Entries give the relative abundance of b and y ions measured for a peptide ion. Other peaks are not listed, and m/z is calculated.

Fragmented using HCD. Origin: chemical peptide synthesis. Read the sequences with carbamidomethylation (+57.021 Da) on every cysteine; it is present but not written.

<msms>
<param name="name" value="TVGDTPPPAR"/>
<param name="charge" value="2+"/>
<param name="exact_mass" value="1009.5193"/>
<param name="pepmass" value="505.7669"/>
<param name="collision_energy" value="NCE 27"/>
<peaks>
<p mz="201.123" intensity="50" assignment="b2"/>
<p mz="258.145" intensity="6" assignment="b3"/>
<p mz="269.161" intensity="10" assignment="y5++"/>
<p mz="373.172" intensity="7" assignment="b4"/>
<p mz="474.219" intensity="14" assignment="b5"/>
<p mz="537.314" intensity="61" assignment="y5"/>
<p mz="638.362" intensity="22" assignment="y6"/>
<p mz="753.389" intensity="6" assignment="y7"/>
<p mz="810.410" intensity="100" assignment="y8"/>
</peaks>
</msms>

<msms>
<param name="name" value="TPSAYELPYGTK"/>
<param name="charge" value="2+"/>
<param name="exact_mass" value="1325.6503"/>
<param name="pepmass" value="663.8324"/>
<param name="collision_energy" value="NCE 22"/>
<peaks>
<p mz="147.113" intensity="4" assignment="y1"/>
<p mz="199.108" intensity="38" assignment="b2"/>
<p mz="248.160" intensity="3" assignment="y2"/>
<p mz="286.140" intensity="12" assignment="b3"/>
<p mz="305.182" intensity="8" assignment="y3"/>
<p mz="357.177" intensity="33" assignment="b4"/>
<p mz="468.245" intensity="3" assignment="y4"/>
<p mz="485.748" intensity="15" assignment="y8++"/>
<p mz="520.240" intensity="19" assignment="b5"/>
<p mz="564.782" intensity="18" assignment="y10++"/>
<p mz="565.298" intensity="60" assignment="y5"/>
<p mz="613.309" intensity="100" assignment="y11++"/>
<p mz="649.283" intensity="18" assignment="b6"/>
<p mz="678.382" intensity="35" assignment="y6"/>
<p mz="762.367" intensity="19" assignment="b7"/>
<p mz="807.425" intensity="41" assignment="y7"/>
<p mz="859.420" intensity="1" assignment="b8"/>
<p mz="970.488" intensity="63" assignment="y8"/>
<p mz="1022.483" intensity="3" assignment="b9"/>
<p mz="1041.525" intensity="22" assignment="y9"/>
<p mz="1079.504" intensity="1" assignment="b10"/>
<p mz="1128.557" intensity="48" assignment="y10"/>
<p mz="1180.552" intensity="2" assignment="b11"/>
<p mz="1225.610" intensity="2" assignment="y11"/>
</peaks>
</msms>

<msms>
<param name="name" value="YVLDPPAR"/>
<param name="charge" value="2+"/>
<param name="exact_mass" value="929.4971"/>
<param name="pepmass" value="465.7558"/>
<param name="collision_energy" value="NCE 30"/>
<peaks>
<p mz="175.119" intensity="2" assignment="y1"/>
<p mz="220.634" intensity="7" assignment="y4++"/>
<p mz="246.156" intensity="1" assignment="y2"/>
<p mz="263.139" intensity="17" assignment="b2"/>
<p mz="343.209" intensity="2" assignment="y3"/>
<p mz="376.223" intensity="1" assignment="b3"/>
<p mz="440.262" intensity="100" assignment="y4"/>
<p mz="491.250" intensity="1" assignment="b4"/>
<p mz="555.289" intensity="5" assignment="y5"/>
<p mz="668.373" intensity="11" assignment="y6"/>
<p mz="767.441" intensity="2" assignment="y7"/>
</peaks>
</msms>

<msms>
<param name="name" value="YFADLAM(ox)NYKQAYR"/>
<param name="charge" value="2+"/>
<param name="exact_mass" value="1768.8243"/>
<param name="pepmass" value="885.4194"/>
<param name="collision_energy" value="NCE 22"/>
<peaks>
<p mz="175.119" intensity="37" assignment="y1"/>
<p mz="311.139" intensity="32" assignment="b2"/>
<p mz="338.182" intensity="24" assignment="y2"/>
<p mz="382.176" intensity="16" assignment="b3"/>
<p mz="409.219" intensity="36" assignment="y3"/>
<p mz="497.203" intensity="37" assignment="b4"/>
<p mz="537.278" intensity="56" assignment="y4"/>
<p mz="580.779" intensity="12" assignment="y9++"/>
<p mz="610.287" intensity="24" assignment="b5"/>
<p mz="637.322" intensity="100" assignment="y10++"/>
<p mz="665.373" intensity="30" assignment="y5"/>
<p mz="681.313" intensity="21" assignment="b11++"/>
<p mz="681.324" intensity="21" assignment="b6"/>
<p mz="694.835" intensity="52" assignment="y11++"/>
<p mz="730.354" intensity="98" assignment="y12++"/>
<p mz="803.888" intensity="22" assignment="y13++"/>
<p mz="942.479" intensity="39" assignment="y7"/>
<p mz="1089.515" intensity="46" assignment="y8"/>
<p mz="1105.466" intensity="7" assignment="b9"/>
<p mz="1160.552" intensity="57" assignment="y9"/>
<p mz="1233.561" intensity="8" assignment="b10"/>
<p mz="1273.636" intensity="19" assignment="y10"/>
<p mz="1361.620" intensity="11" assignment="b11"/>
<p mz="1388.663" intensity="10" assignment="y11"/>
<p mz="1432.657" intensity="12" assignment="b12"/>
<p mz="1459.700" intensity="12" assignment="y12"/>
<p mz="1595.720" intensity="20" assignment="b13"/>
</peaks>
</msms>

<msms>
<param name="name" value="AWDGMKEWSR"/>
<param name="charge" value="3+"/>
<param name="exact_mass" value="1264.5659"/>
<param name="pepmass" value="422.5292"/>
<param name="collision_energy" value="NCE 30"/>
<peaks>
<p mz="175.119" intensity="47" assignment="y1"/>
<p mz="258.124" intensity="19" assignment="b2"/>
<p mz="262.151" intensity="17" assignment="y2"/>
<p mz="353.188" intensity="24" assignment="y5++"/>
<p mz="418.708" intensity="14" assignment="y6++"/>
<p mz="447.219" intensity="67" assignment="y7++"/>
<p mz="448.230" intensity="40" assignment="y3"/>
<p mz="504.732" intensity="100" assignment="y8++"/>
<p mz="577.273" intensity="78" assignment="y4"/>
<p mz="597.772" intensity="17" assignment="y9++"/>
<p mz="705.368" intensity="56" assignment="y5"/>
<p mz="836.408" intensity="3" assignment="y6"/>
<p mz="893.430" intensity="5" assignment="y7"/>
<p mz="1008.457" intensity="3" assignment="y8"/>
</peaks>
</msms>

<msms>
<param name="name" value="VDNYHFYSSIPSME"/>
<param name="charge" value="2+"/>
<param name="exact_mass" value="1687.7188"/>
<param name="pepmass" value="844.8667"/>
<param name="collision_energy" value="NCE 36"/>
<peaks>
<p mz="148.060" intensity="50" assignment="y1"/>
<p mz="215.103" intensity="6" assignment="b2"/>
<p mz="279.101" intensity="89" assignment="y2"/>
<p mz="329.146" intensity="18" assignment="b3"/>
<p mz="366.133" intensity="24" assignment="y3"/>
<p mz="463.186" intensity="100" assignment="y4"/>
<p mz="492.209" intensity="13" assignment="b4"/>
<p mz="576.270" intensity="5" assignment="y5"/>
<p mz="629.268" intensity="88" assignment="b5"/>
<p mz="776.336" intensity="92" assignment="b6"/>
<p mz="939.400" intensity="42" assignment="b7"/>
<p mz="1026.432" intensity="17" assignment="b8"/>
<p mz="1113.464" intensity="10" assignment="b9"/>
</peaks>
</msms>

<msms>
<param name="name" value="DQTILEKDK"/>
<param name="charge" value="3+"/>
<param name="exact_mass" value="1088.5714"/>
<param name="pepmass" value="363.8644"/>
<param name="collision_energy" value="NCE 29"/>
<peaks>
<p mz="147.113" intensity="32" assignment="y1"/>
<p mz="195.621" intensity="4" assignment="y3++"/>
<p mz="244.093" intensity="17" assignment="b2"/>
<p mz="260.142" intensity="9" assignment="y4++"/>
<p mz="262.140" intensity="39" assignment="y2"/>
<p mz="316.684" intensity="45" assignment="y5++"/>
<p mz="345.140" intensity="3" assignment="b3"/>
<p mz="373.226" intensity="14" assignment="y6++"/>
<p mz="390.235" intensity="37" assignment="y3"/>
<p mz="423.750" intensity="6" assignment="y7++"/>
<p mz="519.277" intensity="55" assignment="y4"/>
<p mz="632.361" intensity="100" assignment="y5"/>
<p mz="745.445" intensity="7" assignment="y6"/>
</peaks>
</msms>

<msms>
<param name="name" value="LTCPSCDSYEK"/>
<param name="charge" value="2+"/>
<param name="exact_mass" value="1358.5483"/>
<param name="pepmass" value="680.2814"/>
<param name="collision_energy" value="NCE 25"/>
<peaks>
<p mz="147.113" intensity="10" assignment="y1"/>
<p mz="215.139" intensity="27" assignment="b2"/>
<p mz="276.155" intensity="4" assignment="y2"/>
<p mz="375.170" intensity="12" assignment="b3"/>
<p mz="439.219" intensity="2" assignment="y3"/>
<p mz="493.200" intensity="7" assignment="y8++"/>
<p mz="526.251" intensity="4" assignment="y4"/>
<p mz="573.216" intensity="100" assignment="y9++"/>
<p mz="623.739" intensity="10" assignment="y10++"/>
<p mz="641.278" intensity="3" assignment="y5"/>
<p mz="801.308" intensity="3" assignment="y6"/>
<p mz="888.340" intensity="8" assignment="y7"/>
<p mz="985.393" intensity="95" assignment="y8"/>
<p mz="1145.424" intensity="28" assignment="y9"/>
<p mz="1246.471" intensity="3" assignment="y10"/>
</peaks>
</msms>

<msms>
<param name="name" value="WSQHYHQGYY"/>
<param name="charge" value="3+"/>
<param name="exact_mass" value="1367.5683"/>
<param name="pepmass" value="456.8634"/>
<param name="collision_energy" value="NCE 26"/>
<peaks>
<p mz="182.081" intensity="100" assignment="y1"/>
<p mz="345.145" intensity="9" assignment="y2"/>
<p mz="420.183" intensity="11" assignment="b6++"/>
<p mz="484.206" intensity="15" assignment="y7++"/>
<p mz="484.212" intensity="15" assignment="b7++"/>
<p mz="512.723" intensity="72" assignment="b8++"/>
<p mz="539.236" intensity="4" assignment="b4"/>
<p mz="591.752" intensity="43" assignment="y9++"/>
<p mz="594.255" intensity="36" assignment="b9++"/>
<p mz="830.347" intensity="6" assignment="y6"/>
<p mz="839.358" intensity="7" assignment="b6"/>
<p mz="1024.438" intensity="5" assignment="b8"/>
</peaks>
</msms>

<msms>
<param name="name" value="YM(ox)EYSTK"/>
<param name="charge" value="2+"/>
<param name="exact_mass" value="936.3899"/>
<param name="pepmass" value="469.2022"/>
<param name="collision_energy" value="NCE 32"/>
<peaks>
<p mz="147.113" intensity="100" assignment="y1"/>
<p mz="248.160" intensity="42" assignment="y2"/>
<p mz="311.106" intensity="26" assignment="b2"/>
<p mz="335.193" intensity="41" assignment="y3"/>
<p mz="440.149" intensity="28" assignment="b3"/>
<p mz="498.256" intensity="33" assignment="y4"/>
<p mz="627.298" intensity="100" assignment="y5"/>
<p mz="774.334" intensity="81" assignment="y6"/>
</peaks>
</msms>